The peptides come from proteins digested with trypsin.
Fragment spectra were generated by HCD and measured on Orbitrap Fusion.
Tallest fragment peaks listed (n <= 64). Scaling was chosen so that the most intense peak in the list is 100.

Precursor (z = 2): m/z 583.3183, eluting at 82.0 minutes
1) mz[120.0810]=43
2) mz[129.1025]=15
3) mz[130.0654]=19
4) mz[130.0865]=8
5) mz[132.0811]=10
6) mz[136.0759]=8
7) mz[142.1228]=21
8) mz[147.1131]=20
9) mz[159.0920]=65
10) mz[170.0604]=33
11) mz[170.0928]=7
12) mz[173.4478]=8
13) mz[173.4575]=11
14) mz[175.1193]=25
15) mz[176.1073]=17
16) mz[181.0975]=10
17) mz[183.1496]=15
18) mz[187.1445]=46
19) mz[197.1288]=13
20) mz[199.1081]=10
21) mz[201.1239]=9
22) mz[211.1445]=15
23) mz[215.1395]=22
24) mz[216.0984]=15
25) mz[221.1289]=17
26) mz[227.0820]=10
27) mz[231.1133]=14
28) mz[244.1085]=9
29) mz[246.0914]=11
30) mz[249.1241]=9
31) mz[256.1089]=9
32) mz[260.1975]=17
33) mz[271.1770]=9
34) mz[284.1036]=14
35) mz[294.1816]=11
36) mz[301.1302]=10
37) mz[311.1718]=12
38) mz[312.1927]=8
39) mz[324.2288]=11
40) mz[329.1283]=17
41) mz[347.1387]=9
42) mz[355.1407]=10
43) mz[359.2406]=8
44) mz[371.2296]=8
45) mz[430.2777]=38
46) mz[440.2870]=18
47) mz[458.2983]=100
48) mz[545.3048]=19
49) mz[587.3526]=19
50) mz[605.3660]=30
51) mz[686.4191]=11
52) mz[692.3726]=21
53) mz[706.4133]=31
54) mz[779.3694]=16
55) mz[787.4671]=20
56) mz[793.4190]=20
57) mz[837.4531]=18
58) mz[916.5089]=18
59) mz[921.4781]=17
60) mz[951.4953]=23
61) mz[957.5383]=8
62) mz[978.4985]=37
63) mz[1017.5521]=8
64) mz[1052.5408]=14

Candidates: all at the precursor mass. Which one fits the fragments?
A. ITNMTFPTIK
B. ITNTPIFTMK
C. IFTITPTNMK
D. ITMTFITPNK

A.

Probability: 99%
Labelled peaks:
147.1131 y1
260.1975 y2
458.2983 y4
605.3660 y5
706.4133 y6
837.4531 y7
951.4953 y8
1052.5408 y9
215.1395 b2
129.1025 y1-18
130.0865 y1-17
440.2870 y4-18
587.3526 y5-18
294.1816 y5-18(2+)
197.1288 b2-18
311.1718 b3-18
187.1445 a2
312.1927 int. PTI
329.1283 int. TNM-18
347.1387 int. TNM
120.0810 imm F